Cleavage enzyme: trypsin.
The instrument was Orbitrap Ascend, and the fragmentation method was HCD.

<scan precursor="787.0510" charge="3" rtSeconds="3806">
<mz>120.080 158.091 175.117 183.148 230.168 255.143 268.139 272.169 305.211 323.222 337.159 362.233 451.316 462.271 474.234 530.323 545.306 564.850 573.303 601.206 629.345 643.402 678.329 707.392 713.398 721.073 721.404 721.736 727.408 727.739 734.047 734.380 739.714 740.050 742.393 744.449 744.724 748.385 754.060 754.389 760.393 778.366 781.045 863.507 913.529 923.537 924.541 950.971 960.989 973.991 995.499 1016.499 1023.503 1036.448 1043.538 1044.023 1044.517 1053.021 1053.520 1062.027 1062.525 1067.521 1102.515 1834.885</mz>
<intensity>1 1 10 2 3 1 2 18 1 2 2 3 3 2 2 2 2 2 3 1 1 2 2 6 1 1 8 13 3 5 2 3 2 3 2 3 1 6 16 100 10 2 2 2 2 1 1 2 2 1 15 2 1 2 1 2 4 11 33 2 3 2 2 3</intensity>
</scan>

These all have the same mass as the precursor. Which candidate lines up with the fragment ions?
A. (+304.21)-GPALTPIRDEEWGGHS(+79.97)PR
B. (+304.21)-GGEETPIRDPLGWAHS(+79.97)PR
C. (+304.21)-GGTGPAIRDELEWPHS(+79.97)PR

The answer is (+304.21)-GPALTPIRDEEWGGHS(+79.97)PR, option A. Match counts for b and y ions: 8 for A, 5 for B and 5 for C.

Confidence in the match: 0.99
Ion assignments: 158.091 is y1-NH3+; 175.117 is y1+; 255.143 is y2-NH3+; 268.139 is y5-H3PO4++; 272.169 is y2+; 305.211 is intact tag; 362.233 is b1+; 530.323 is b3+; 643.402 is b4+; 742.393 is b11++; 744.449 is b5+; 754.389 is precursor-H3PO4+++; 778.366 is y7-H3PO4+; 781.045 is precursor-H2O+++; 960.989 is b15++; 995.499 is b16-H3PO4++; 1036.448 is y9-H3PO4+; 1044.023 is b17-H3PO4++; 1044.517 is b17-H3PO4++ isotope